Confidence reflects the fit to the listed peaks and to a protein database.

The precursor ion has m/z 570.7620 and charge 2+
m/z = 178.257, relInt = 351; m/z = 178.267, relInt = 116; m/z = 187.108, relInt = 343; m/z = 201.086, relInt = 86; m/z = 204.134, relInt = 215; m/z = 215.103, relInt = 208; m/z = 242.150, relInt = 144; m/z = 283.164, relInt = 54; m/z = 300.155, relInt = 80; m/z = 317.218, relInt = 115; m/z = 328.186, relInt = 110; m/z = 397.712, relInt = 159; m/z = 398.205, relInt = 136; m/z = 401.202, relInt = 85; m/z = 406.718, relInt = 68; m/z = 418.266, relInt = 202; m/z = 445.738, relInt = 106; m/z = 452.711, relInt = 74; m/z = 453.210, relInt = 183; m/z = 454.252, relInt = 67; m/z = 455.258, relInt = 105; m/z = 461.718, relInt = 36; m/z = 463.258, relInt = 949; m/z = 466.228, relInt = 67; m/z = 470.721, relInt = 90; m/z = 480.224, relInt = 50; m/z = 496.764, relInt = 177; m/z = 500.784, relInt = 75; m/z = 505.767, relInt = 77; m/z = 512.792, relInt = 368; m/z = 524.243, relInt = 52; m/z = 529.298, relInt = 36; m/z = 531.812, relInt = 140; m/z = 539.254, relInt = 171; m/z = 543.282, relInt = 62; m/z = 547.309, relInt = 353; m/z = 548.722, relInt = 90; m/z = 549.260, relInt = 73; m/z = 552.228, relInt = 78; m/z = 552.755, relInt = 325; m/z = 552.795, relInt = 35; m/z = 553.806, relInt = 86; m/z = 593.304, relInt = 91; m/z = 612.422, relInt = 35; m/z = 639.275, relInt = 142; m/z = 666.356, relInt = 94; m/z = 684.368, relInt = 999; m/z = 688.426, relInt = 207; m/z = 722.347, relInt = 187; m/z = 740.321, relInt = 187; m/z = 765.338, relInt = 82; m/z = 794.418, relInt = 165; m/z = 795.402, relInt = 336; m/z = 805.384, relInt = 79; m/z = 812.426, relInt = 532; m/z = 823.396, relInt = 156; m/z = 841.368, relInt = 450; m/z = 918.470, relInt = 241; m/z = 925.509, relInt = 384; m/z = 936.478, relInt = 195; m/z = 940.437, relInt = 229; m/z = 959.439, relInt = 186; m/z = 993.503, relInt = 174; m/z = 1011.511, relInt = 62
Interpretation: AEVTTDDRAY - 90%
Calculated mass: 1139.5095 Da
Share of listed intensity explained: 14%
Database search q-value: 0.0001
Source protein: Protein transport protein Sec24C (SEC24C, P53992)
Taxon: Homo sapiens
Peak labels:
ion	m/z
b2+	201.086
b3+	300.155
b4+	401.202
y8-H2O++	461.718
y8++	470.721
b9++	480.224
y4+	524.243
y5+	639.275
y6+	740.321
y7+	841.368
y8+	940.437
b9+	959.439
Likely co-fragmented peptide: DVIQHETIGK (2+, m/z 570.31): y2+ 204.134, b2+ 215.103, y3+ 317.218, b3+ 328.186, y4+ 418.266, y5+ 547.309, b5+ 593.304, y6+ 684.368, b6+ 722.347, y7+ 812.426, b7+ 823.396, y8+ 925.509, b8+ 936.478, b9+ 993.503

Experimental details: The sample was obtained from Homo sapiens. The sample: material: brain tumor tissue; clinical group: medulloblastoma; extract: HLA class I immunoprecipitation (W6/32). Digestion: none; peptides measured without protease treatment. Recorded with CID fragmentation (instrument: Orbitrap Fusion Lumos).